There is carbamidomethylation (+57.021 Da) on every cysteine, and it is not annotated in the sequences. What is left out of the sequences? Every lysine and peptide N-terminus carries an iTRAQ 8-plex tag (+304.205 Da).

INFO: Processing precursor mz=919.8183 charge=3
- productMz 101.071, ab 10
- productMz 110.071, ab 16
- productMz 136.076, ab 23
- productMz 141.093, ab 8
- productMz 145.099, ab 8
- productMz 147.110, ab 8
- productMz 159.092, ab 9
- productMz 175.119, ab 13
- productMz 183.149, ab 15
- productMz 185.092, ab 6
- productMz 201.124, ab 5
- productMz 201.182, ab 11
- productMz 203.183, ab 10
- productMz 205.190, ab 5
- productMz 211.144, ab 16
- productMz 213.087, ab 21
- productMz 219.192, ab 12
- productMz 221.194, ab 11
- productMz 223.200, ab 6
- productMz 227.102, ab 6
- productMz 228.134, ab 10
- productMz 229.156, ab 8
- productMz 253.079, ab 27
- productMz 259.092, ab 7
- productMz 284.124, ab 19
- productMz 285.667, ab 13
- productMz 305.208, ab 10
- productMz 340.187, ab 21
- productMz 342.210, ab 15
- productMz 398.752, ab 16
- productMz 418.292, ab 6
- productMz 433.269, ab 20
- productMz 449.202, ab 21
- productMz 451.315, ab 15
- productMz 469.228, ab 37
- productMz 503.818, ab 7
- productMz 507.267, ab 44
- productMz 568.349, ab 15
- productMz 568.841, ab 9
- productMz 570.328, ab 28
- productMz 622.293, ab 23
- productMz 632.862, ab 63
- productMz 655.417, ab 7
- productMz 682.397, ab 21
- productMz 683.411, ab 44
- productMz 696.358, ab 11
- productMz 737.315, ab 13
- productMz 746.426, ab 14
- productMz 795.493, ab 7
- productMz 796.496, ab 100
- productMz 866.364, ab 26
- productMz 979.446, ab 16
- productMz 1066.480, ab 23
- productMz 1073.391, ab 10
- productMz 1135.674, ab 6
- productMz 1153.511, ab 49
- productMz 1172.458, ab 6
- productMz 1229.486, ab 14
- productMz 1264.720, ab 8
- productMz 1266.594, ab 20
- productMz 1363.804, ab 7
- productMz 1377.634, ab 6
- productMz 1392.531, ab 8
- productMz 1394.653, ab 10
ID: QHIIPLEEVQLSSIEDDGQFR
ID confidence: firm, 99%
PTMs: only the fixed ones; Calculated monoisotopic mass: 2756.4288 Da; Precursor mass error: +1.6 ppm; Cleavages seen: 17 of 20; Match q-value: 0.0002; Species: Penaeus vannamei; Measured neutral mass: 2756.433 Da; Residues whose order the peaks leave open: P5-L6, G18-F20
Peak assignments:
  175.119 y1
  507.267 y4
  622.293 y5
  737.315 y6
  866.364 y7
  979.446 y8
  1066.480 y9
  1153.511 y10
  1266.594 y11
  1394.653 y12
  433.269 b1
  570.328 b2
  285.667 b2^2
  683.411 b3
  342.210 b3^2
  796.496 b4
  398.752 b4^2
  503.818 b6^2
  1135.674 b7
  1264.720 b8
  632.862 b8^2
  682.397 b9^2
  746.426 b10^2
  1377.634 y12-NH3
  655.417 a3
  183.149 IP-CO internal
  201.124 LS internal
  211.144 IP internal
  228.134 VQ internal
  259.092 EE internal
  340.187 PLE internal
  469.228 PLEE internal
  696.358 PLEEVQ internal
  101.071 immonium Q
  110.071 immonium H

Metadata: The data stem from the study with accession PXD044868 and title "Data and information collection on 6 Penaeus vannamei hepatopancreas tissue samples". In terms of species, the sample is from Penaeus vannamei. The digest was prepared with trypsin. The peptides were measured on Q Exactive HF.